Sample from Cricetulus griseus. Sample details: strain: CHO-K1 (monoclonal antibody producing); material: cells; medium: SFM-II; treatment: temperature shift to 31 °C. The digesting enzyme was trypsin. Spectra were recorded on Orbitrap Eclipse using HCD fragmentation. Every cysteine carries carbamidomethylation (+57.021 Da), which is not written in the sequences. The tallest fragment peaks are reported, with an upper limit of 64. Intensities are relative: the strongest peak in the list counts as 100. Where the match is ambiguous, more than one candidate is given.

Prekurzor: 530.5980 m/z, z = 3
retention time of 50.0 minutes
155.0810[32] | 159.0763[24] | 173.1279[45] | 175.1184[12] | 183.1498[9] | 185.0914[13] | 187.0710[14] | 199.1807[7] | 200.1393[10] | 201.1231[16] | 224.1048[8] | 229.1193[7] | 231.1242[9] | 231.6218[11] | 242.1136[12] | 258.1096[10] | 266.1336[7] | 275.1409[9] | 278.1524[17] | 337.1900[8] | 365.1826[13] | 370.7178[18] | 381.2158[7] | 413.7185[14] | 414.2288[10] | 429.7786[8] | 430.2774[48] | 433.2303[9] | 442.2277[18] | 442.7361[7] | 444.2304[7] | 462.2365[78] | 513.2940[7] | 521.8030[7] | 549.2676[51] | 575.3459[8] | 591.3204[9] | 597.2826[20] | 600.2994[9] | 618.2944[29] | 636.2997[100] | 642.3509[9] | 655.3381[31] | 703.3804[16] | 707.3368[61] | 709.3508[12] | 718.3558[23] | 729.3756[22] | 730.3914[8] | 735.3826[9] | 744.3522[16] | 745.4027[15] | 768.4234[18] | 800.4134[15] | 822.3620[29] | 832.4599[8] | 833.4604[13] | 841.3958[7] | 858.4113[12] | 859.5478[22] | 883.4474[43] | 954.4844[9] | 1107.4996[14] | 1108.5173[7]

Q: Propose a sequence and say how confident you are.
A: GPSLKGDLDASSPSMK [99%]

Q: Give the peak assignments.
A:
155.0810: b2
159.0763: internal AS
173.1279: internal SL-CO
185.0914: internal PS
187.0710: internal DA
201.1231: internal SL
224.1048: b3-H2O
229.1193: internal DL
231.6218: y4 2+
242.1136: b3
266.1336: y5-H2O 2+
275.1409: y5 2+
278.1524: y2
365.1826: y3
442.2277: b9 2+
444.2304: y4-H2O
462.2365: y4
549.2676: y5
618.2944: y12 2+
636.2997: y6
655.3381: b7
707.3368: y7
709.3508: y14-H2O 2+
718.3558: y14 2+
768.4234: b8
822.3620: y8
883.4474: b9
954.4844: b10
1107.4996: y11

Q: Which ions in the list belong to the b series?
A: b2, b3, b7, b8, b9 and b10.

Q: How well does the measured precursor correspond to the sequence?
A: The calculated m/z is 530.5995, so the error is -2.8 ppm.